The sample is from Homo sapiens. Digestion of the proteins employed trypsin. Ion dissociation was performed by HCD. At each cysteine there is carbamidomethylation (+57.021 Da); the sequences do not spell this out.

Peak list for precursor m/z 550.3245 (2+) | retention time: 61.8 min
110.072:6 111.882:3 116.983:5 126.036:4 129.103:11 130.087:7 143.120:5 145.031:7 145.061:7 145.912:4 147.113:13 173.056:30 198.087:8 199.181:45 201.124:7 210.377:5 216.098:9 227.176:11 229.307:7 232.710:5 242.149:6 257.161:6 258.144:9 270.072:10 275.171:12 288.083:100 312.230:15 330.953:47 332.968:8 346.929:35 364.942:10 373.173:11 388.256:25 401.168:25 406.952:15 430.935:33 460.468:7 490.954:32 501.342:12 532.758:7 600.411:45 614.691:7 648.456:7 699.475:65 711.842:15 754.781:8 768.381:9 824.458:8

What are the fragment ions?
{"147.113": "y1", "275.171": "y2", "388.256": "y3", "501.342": "y4", "600.411": "y5", "699.475": "y6", "173.056": "b2", "288.083": "b3", "401.168": "b4", "129.103": "y1-H2O", "130.087": "y1-NH3", "257.161": "y2-H2O", "258.144": "y2-NH3", "270.072": "b3-H2O", "145.061": "a2", "373.173": "a4", "199.181": "internal LL-CO", "227.176": "internal LL", "242.149": "internal LQ", "312.230": "internal IVV"}

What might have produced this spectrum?
DGDIVVLLQK (99%)

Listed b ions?
b2, b3 and b4.

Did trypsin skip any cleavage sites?
No missed sites.